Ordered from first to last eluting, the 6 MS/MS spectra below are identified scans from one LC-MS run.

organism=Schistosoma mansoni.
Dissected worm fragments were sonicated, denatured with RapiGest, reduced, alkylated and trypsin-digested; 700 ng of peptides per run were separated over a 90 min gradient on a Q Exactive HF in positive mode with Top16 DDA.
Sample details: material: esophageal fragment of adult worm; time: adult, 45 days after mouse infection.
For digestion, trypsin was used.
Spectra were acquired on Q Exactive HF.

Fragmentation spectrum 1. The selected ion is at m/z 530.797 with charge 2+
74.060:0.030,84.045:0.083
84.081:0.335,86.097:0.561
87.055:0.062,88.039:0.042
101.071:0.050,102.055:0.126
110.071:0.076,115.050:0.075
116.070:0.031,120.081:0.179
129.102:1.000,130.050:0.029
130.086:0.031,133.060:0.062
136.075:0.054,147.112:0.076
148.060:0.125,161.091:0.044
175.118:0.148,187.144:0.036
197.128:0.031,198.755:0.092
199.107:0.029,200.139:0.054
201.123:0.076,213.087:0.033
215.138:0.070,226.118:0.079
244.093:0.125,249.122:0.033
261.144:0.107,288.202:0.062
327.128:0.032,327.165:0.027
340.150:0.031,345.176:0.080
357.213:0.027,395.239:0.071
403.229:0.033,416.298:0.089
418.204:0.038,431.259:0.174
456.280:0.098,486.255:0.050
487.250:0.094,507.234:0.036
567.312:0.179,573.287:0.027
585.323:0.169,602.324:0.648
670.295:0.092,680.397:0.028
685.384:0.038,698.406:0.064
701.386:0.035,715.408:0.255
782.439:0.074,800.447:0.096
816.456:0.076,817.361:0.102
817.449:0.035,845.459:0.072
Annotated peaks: 148.060 (y1 +E), 261.144 (y2 +L), 845.459 (y7), 345.176 (b3 +SKE), 573.287 (b5 +LD), 701.386 (b6 +K), 800.447 (b7 +V), 130.050 (y1-18), 585.323 (y5-18), 698.406 (y6-18), 199.107 (b2-17), 327.165 (b3-18), 782.439 (b7-18), 357.213 (LDK internal), 456.280 (LDKV internal), 486.255 (KELD internal), 84.045 (imm. E-18), 84.081 (imm. K-17), 86.097 (imm. L/I), 88.039 (imm. D), 102.055 (imm. E)
Candidate sequences:
1. SKELDKVLE (99%)

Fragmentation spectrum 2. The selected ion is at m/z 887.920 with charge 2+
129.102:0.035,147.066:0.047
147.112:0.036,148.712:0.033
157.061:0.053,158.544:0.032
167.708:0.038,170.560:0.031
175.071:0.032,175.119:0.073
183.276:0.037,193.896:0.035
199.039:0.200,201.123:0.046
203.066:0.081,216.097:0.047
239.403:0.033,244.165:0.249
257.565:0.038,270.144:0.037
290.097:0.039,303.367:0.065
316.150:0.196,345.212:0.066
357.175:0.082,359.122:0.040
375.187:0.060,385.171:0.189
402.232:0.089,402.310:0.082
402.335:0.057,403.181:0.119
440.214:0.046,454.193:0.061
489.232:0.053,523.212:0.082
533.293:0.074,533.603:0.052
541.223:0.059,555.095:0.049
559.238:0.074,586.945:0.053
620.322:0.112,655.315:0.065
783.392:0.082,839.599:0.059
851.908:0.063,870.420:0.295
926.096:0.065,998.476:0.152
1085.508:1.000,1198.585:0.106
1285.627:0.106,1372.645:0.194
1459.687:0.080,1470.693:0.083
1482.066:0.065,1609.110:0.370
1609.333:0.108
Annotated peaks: 147.112 (y1 +K), 244.165 (y2 +P), 345.212 (y3 +T), 533.293 (y5 +ST), 620.322 (y6 +S), 783.392 (y7 +Y), 870.420 (y8 +S), 998.476 (y9 +Q), 1085.508 (y10 +S), 1198.585 (y11 +I), 1285.627 (y12 +S), 1372.645 (y13 +S), 1459.687 (y14 +S), 203.066 (b2 +SD), 316.150 (b3 +L), 403.181 (b4 +S), 129.102 (y1-18), 385.171 (b4-18), 559.238 (b6-18), 175.071 (a2), 375.187 (a4), 201.123 (LS internal), 216.097 (SQ internal)
Candidate sequences:
1. SDLSSSISQSYSSTTPK (99%)

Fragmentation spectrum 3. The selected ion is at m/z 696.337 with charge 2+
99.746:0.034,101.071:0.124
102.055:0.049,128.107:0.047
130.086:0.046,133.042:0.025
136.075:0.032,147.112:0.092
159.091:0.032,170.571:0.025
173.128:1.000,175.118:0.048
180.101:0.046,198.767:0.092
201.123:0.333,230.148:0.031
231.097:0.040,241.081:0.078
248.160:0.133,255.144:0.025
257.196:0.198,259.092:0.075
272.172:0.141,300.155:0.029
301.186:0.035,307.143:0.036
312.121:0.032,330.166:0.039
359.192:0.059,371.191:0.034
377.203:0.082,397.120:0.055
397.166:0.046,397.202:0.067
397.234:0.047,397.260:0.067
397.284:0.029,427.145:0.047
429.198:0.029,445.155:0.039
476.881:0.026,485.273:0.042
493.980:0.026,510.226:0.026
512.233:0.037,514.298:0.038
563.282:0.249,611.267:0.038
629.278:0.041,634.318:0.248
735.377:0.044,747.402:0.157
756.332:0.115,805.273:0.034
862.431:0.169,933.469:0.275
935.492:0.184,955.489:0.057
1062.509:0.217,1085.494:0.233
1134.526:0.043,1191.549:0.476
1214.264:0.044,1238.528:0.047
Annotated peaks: 147.112 (y1 +K), 248.160 (y2 +T), 377.203 (y3 +E), 563.282 (y4 +W), 634.318 (y5 +A), 747.402 (y6 +I), 862.431 (y7 +D), 933.469 (y8 +A), 1062.509 (y9 +E), 1191.549 (y10 +E), 201.123 (b2 +TV), 330.166 (b3 +E), 130.086 (y1-17), 230.148 (y2-18), 359.192 (y3-18), 512.233 (b5-18), 173.128 (a2), 231.097 (ET internal), 241.081 (EE-18 internal), 259.092 (EE internal), 300.155 (ADI internal), 371.191 (ADIA internal), 429.198 (VEEA internal), 445.155 (EEAD internal), 102.055 (imm. E), 159.091 (imm. W)
Candidate sequences:
1. TVEEADIAWETK (99%)

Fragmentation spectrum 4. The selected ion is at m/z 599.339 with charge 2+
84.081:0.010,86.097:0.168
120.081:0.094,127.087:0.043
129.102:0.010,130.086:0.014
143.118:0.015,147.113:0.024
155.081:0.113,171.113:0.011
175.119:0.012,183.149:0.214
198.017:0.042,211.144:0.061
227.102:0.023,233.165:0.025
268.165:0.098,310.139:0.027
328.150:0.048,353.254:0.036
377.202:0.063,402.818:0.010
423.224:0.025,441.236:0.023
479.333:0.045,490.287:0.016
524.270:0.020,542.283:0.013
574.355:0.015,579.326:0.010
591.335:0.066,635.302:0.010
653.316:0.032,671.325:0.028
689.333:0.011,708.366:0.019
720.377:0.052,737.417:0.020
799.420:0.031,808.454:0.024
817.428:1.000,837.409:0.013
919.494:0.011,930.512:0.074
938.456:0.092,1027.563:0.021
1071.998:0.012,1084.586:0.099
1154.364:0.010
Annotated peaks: 147.113 (y1 +K), 377.202 (y3 +TE), 490.287 (y4 +I), 591.335 (y5 +T), 720.377 (y6 +E), 817.428 (y7 +P), 930.512 (y8 +L), 1027.563 (y9 +P), 1084.586 (y10 +G), 171.113 (b2 +IG), 268.165 (b3 +P), 129.102 (y1-18), 130.086 (y1-17), 799.420 (y7-18), 143.118 (a2), 127.087 (GP-28 internal), 155.081 (GP internal), 183.149 (PL-28 internal), 211.144 (PL internal), 227.102 (PE internal), 310.139 (PET-18 internal), 328.150 (PET internal), 441.236 (LPET internal), 542.283 (PETIT internal), 671.325 (PETITE internal), 84.081 (imm. K-17), 86.097 (imm. L/I)
Candidate sequences:
1. IGPLPETITEK (99%)

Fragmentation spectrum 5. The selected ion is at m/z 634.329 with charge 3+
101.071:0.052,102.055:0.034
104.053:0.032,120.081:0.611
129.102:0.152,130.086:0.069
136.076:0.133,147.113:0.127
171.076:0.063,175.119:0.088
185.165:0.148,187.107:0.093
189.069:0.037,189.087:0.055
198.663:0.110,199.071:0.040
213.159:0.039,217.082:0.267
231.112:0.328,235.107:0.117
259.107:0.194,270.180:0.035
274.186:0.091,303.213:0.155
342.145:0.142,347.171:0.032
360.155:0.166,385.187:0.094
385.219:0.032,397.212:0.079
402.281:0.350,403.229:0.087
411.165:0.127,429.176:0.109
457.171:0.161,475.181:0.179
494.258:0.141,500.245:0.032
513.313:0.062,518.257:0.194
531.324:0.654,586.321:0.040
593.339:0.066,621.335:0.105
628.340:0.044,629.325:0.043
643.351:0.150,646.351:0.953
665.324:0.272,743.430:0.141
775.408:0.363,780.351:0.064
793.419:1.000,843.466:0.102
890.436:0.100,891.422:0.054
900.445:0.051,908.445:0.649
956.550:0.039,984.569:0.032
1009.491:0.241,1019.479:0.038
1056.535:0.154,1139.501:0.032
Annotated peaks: 175.119 (y1 +R), 643.351 (y5), 843.466 (y7 +SL), 956.550 (y8 +L), 189.069 (b2 +MG), 101.071 (imm. Q), 102.055 (imm. E), 104.053 (imm. M)
Candidate sequences:
1. MGVTLNEAELSLPDKQR (90%)

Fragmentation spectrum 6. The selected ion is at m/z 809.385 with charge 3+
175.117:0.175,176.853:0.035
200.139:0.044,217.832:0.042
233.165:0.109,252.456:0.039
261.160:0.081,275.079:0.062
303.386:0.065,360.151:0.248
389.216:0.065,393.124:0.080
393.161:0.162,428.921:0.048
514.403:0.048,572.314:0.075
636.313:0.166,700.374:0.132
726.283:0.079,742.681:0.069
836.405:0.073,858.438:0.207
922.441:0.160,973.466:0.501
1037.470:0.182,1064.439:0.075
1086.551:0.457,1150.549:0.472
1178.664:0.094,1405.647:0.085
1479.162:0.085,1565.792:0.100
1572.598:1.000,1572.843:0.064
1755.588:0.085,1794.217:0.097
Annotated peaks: 175.117 (y1 +R), 636.313 (y5), 922.441 (y8 +SAQ), 1037.470 (y9 +D), 1150.549 (y10 +I), 261.160 (b2 +LF), 389.216 (b3 +Q), 1064.439 (b9), 572.314 (y5-64), 700.374 (y6-64), 858.438 (y8-64), 973.466 (y9-64), 1086.551 (y10-64), 233.165 (a2)
Candidate sequences:
1. LFQETGNC(+57.02)NLVIDSAQSM(+15.99)NIR (90%)